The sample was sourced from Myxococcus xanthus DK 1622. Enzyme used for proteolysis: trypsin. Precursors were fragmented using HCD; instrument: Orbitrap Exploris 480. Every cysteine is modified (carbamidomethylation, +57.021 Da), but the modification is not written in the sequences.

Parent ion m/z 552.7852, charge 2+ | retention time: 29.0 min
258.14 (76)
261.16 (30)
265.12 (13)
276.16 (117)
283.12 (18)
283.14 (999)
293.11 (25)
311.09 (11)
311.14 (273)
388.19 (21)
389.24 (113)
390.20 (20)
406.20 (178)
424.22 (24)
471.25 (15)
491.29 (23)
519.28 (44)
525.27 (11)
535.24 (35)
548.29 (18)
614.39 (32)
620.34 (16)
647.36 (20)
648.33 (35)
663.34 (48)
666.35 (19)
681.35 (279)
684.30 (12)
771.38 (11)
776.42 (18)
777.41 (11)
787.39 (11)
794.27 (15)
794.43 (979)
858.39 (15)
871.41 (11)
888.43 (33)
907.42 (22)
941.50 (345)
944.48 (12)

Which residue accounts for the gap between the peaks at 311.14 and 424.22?
The two peaks differ by 113.08; this matches leucine or isoleucine (L/I), residue mass 113.08.

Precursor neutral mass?
Subtract 1.00728 from the m/z and multiply the result by 2: 1103.556 Da.

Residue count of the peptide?
The peptide is 8 residues long.

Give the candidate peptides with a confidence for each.
1) YFLEYLEK: 0.99

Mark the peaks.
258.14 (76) y2-H2O
261.16 (30) int. FL
265.12 (13) int. EY-CO
276.16 (117) y2
283.12 (18) ?
283.14 (999) a2
293.11 (25) int. EY
311.09 (11) ?
311.14 (273) b2
388.19 (21) int. LEY-H2O
389.24 (113) y3
390.20 (20) int. FLE
406.20 (178) int. LEY
424.22 (24) b3
471.25 (15) y7++
491.29 (23) ?
519.28 (44) int. LEYL
525.27 (11) ?
535.24 (35) int. EYLE
548.29 (18) ?
614.39 (32) ?
620.34 (16) ?
647.36 (20) ?
648.33 (35) ?
663.34 (48) y5-H2O
666.35 (19) ?
681.35 (279) y5
684.30 (12) ?
771.38 (11) ?
776.42 (18) y6-H2O
777.41 (11) y6-NH3
787.39 (11) ?
794.27 (15) ?
794.43 (979) y6
858.39 (15) ?
871.41 (11) ?
888.43 (33) ?
907.42 (22) ?
941.50 (345) y7
944.48 (12) ?